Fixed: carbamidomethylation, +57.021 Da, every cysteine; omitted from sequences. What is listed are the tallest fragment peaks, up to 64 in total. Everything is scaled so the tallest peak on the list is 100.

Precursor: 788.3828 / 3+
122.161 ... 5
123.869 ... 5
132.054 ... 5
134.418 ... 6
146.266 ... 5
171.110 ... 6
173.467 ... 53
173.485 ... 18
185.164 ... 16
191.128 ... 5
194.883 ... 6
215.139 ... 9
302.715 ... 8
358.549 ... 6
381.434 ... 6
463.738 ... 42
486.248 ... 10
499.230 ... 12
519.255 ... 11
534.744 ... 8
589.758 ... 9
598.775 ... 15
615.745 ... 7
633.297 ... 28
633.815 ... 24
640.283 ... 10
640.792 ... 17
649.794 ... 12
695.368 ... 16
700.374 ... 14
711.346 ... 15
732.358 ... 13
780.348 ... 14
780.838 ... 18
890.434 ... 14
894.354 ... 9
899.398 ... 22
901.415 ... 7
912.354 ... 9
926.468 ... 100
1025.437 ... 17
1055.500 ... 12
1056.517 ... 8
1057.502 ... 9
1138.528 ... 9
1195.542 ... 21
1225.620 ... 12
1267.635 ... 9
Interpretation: EIEEHCNLLGLEPELTSHSR 90%
Modified residues: only the fixed ones
Molecular formula: C99H159N29O36S
Mass error: +1.8 ppm
Intensity explained: 39%
Bonds covered: 8 of 19
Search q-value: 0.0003
From protein: Elongation factor 3 (tef3, B6K119)
Position in protein: 882-901
Measured neutral mass: 2362.127 Da
Order not shown by the fragments: E1-N7, P13-E14, L15-T16, S17-R20
Annotated peaks:
122.161 ... 5 <unassigned>
123.869 ... 5 <unassigned>
132.054 ... 5 <unassigned>
134.418 ... 6 <unassigned>
146.266 ... 5 <unassigned>
171.110 ... 6 <unassigned>
173.467 ... 53 <unassigned>
173.485 ... 18 <unassigned>
185.164 ... 16 <unassigned>
191.128 ... 5 <unassigned>
194.883 ... 6 <unassigned>
215.139 ... 9 <a2>
302.715 ... 8 <unassigned>
358.549 ... 6 <unassigned>
381.434 ... 6 <unassigned>
463.738 ... 42 <y8^2>
486.248 ... 10 <y4>
499.230 ... 12 <unassigned>
519.255 ... 11 <y9-H2O^2>
534.744 ... 8 <unassigned>
589.758 ... 9 <b10-NH3^2>
598.775 ... 15 <unassigned>
615.745 ... 7 <unassigned>
633.297 ... 28 <unassigned>
633.815 ... 24 <unassigned>
640.283 ... 10 <unassigned>
640.792 ... 17 <unassigned>
649.794 ... 12 <unassigned>
695.368 ... 16 <unassigned>
700.374 ... 14 <y6>
711.346 ... 15 <unassigned>
732.358 ... 13 <unassigned>
780.348 ... 14 <unassigned>
780.838 ... 18 <unassigned>
890.434 ... 14 <unassigned>
894.354 ... 9 <unassigned>
899.398 ... 22 <unassigned>
901.415 ... 7 <unassigned>
912.354 ... 9 <b7>
926.468 ... 100 <y8>
1025.437 ... 17 <b8>
1055.500 ... 12 <y9>
1056.517 ... 8 <unassigned>
1057.502 ... 9 <unassigned>
1138.528 ... 9 <b9>
1195.542 ... 21 <b10>
1225.620 ... 12 <y11>
1267.635 ... 9 <unassigned>

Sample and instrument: The sample was prepared from Schizosaccharomyces japonicus. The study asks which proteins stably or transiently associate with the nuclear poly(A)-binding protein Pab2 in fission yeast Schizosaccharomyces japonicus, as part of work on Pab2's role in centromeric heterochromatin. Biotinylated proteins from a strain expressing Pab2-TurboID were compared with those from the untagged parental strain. Recorded for this sample: material: vegetative cells; genotype: Pab2-TurboID fusion; treatment: bait: Pab2-TurboID proximity labeling; extract: streptavidin enrichment of biotinylated proteins. Protease: trypsin. Fragmentation by HCD; spectra measured on Orbitrap Fusion.